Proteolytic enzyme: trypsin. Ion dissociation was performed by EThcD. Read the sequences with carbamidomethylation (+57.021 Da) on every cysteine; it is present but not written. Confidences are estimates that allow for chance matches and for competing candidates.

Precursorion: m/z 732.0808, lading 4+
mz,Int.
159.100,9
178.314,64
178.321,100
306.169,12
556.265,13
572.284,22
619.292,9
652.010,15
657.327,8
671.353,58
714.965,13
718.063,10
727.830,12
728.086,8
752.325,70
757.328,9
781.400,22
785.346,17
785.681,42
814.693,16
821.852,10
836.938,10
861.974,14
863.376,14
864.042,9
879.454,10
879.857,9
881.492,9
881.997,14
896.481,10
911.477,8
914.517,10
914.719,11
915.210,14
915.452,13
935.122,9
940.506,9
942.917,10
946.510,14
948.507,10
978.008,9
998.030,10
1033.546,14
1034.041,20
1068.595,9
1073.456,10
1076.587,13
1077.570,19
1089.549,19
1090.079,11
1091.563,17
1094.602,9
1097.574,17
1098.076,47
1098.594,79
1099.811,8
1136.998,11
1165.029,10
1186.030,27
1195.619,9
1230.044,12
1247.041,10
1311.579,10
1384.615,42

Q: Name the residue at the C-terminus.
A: R = arginine.

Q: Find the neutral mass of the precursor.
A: Result 2924.294 Da; calc: (m/z − 1.00728) × 4.

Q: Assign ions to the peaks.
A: 572.28 y4 | 671.35 y5 | 159.10 z1 | 306.17 z2 | 556.27 z4 | 896.48 z7 | 1073.46 z17²⁺ | 1247.04 z20²⁺ | 864.04 z21³⁺ | 752.33 b18³⁺ | 785.35 b19³⁺ | 781.40 c6 | 619.29 c10²⁺ | 1384.62 c11 | 757.33 c12²⁺ | 821.85 c13²⁺ | 1186.03 c19²⁺ | 1137.00 y18-H2O²⁺ | 727.83 precursor-NH3⁴⁺ | 728.09 precursor-NH3⁴⁺ 13C | 785.68 b19³⁺ 13C

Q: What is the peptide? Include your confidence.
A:
- RYPAFEDFHGM(ox)EECIDQIVSYFR - very high

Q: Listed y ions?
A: y4 and y5.

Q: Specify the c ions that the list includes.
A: c6, c10, c11, c12, c13 and c19.

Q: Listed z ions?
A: z1, z2, z4, z7, z17, z20 and z21.

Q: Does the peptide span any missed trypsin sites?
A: Missed sites: 1, after R1.